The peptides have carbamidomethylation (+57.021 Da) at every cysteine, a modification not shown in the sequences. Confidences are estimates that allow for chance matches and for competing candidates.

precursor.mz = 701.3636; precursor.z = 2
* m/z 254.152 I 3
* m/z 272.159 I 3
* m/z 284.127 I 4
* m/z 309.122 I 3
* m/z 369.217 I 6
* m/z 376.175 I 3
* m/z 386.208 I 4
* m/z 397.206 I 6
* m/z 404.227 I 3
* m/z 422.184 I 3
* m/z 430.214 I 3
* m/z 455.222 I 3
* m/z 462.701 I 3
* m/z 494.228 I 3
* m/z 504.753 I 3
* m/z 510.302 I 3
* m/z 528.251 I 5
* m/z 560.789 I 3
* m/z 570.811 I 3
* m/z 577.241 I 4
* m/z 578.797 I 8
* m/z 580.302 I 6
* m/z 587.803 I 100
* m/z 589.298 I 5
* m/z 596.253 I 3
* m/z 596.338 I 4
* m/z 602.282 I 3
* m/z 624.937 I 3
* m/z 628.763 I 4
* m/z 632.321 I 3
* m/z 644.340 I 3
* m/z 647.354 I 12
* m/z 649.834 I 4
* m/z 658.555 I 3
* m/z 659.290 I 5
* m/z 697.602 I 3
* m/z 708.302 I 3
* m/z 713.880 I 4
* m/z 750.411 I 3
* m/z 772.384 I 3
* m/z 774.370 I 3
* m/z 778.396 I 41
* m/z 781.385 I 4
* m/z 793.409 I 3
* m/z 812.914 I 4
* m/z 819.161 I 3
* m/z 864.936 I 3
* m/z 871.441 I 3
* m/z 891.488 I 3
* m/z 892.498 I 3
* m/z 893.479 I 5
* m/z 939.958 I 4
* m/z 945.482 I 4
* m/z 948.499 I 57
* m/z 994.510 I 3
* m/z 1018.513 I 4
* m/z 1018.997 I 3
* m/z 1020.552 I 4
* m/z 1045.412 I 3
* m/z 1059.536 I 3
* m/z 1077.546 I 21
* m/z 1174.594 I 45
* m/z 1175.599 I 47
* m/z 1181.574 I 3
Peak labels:
587.803: y10++
948.499: y8
1175.599: y10 iso1
1174.594: y10
778.396: y6
1077.546: y9
647.354: y5
578.797: y10-H2O++
397.206: internal LPEG
528.251: internal PEGIM
659.290: internal PEGIMM
386.208: y3-NH3
644.340: y11++
376.175: internal IMM
891.488: y7
1059.536: y9-H2O
494.228: b5-NH3
Sequence: NLPEGIMMIVER
Match confidence: 99%
PTMs: none | Calculated monoisotopic mass: 1400.7156 Da | Precursor mass error: -2.1 ppm | Explained intensity: 70% | Neutral mass: 1400.713 Da

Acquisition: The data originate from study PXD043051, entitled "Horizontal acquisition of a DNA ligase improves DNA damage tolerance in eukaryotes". This one is from Adineta vaga. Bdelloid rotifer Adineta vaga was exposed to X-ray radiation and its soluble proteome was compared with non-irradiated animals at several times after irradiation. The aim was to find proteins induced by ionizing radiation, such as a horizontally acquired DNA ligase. Recorded for this sample: material: whole animal soluble protein extract. Digestion was done with trypsin. The measurements were made on timsTOF Pro.